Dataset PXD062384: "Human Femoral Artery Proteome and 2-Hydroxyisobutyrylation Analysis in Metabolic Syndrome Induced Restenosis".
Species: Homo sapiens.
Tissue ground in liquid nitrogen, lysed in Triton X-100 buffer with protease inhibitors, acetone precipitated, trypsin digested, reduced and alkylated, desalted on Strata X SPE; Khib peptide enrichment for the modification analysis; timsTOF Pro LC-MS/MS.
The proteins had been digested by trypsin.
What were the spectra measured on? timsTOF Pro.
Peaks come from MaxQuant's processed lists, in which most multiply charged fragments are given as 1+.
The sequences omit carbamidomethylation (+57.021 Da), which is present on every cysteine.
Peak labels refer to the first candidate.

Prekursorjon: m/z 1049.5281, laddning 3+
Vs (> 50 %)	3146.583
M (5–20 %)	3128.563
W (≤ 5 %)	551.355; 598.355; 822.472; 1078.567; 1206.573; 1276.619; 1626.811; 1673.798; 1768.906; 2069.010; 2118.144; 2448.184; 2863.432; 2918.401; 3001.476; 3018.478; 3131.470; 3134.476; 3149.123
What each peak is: 598.355 = b6, 1078.567 = y10, 1673.798 = b16, 2069.010 = b20, 2448.184 = y23, 2863.432 = b28, 3001.476 = y29-NH3, 3018.478 = y29, 3146.583 = precursor
Putative peptide: KVADALTNAVAHVDDMPNALSALSDLHAHK and a sodium ion in place of a proton (+21.982 Da), position not fixed by the fragments
Conf.: tentative, 40%
Lower-ranked matches: anything else (tentative, 60%)
Precursor neutral mass: 3145.562 Da